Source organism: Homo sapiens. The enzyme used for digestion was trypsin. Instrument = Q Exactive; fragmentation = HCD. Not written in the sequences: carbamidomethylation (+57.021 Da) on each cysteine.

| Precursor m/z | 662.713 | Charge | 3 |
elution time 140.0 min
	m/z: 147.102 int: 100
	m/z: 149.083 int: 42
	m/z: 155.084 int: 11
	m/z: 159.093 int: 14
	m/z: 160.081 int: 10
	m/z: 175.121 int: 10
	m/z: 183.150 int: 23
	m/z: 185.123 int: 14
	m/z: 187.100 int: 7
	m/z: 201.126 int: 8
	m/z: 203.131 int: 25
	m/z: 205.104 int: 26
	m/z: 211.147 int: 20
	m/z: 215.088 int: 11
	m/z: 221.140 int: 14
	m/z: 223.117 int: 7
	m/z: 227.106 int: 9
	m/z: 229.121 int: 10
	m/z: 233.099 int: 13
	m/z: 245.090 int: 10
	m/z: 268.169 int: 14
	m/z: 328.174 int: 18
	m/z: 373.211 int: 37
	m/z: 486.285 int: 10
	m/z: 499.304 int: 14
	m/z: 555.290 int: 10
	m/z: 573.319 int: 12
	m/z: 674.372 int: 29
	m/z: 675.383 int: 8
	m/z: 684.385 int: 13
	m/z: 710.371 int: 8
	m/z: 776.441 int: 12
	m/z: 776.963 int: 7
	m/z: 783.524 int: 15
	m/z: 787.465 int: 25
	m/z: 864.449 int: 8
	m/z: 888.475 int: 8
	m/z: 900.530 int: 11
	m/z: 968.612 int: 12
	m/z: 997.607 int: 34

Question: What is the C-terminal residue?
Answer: Lysine, K.

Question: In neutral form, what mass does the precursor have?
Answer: The expression (m/z − 1.00728) × 3 evaluates to 1985.117 Da.

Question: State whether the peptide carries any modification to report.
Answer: No, none to report.

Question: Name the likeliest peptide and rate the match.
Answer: MTIAPGLFGTPLLTSLPEK [almost certain, 99%]

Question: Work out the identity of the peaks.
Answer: 373.211 = y3, 997.607 = y9, 674.372 = y6, 205.104 = a2, 787.465 = y7, 328.174 = b3-H2O, 268.169 = internal PGL, 499.304 = y9^2, 233.099 = b2, 684.385 = b7, 776.441 = y15-H2O^2, 573.319 = y5, 900.530 = y8, 215.088 = b2-H2O, 486.285 = y4, 888.475 = b9

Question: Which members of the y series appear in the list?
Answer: y3, y4, y5, y6, y7, y8 and y9.